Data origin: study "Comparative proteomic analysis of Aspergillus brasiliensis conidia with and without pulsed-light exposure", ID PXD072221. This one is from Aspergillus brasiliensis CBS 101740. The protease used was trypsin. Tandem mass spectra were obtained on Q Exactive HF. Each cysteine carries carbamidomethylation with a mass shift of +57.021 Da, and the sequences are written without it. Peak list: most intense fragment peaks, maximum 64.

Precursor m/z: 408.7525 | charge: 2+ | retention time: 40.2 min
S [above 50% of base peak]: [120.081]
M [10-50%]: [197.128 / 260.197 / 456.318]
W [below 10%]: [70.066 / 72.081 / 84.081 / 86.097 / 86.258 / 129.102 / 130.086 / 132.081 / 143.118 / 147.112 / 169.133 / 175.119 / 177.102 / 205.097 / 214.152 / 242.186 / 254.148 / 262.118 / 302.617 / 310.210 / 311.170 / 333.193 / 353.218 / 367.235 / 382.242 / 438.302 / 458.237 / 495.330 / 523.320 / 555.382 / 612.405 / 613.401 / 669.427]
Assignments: 147.112 y1+ | 260.197 y2+ | 456.318 y4+ | 555.382 y5+ | 612.405 y6+ | 669.427 y7+ | 205.097 b2+ | 262.118 b3+ | 458.237 b5+ | 129.102 y1-H2O+ | 130.086 y1-NH3+ | 242.186 y2-H2O+ | 177.102 a2+ | 169.133 int. VP-CO | 197.128 int. VP | 254.148 int. GVP | 310.210 int. PVI | 311.170 int. GGVP | 353.218 int. GVPV | 70.066 imm(P) | 72.081 imm(V) | 84.081 imm(K-NH3) | 86.097 imm(L/I) | 120.081 imm(F)
Top candidate: FGGVPVIK [99%]
Mods: none
Calculated mass: 815.4905 Da
Share of listed intensity explained: 92%
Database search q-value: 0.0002
Organism: Aspergillus brasiliensis
Measured neutral mass: 815.490 Da
Residues whose order the peaks leave open: none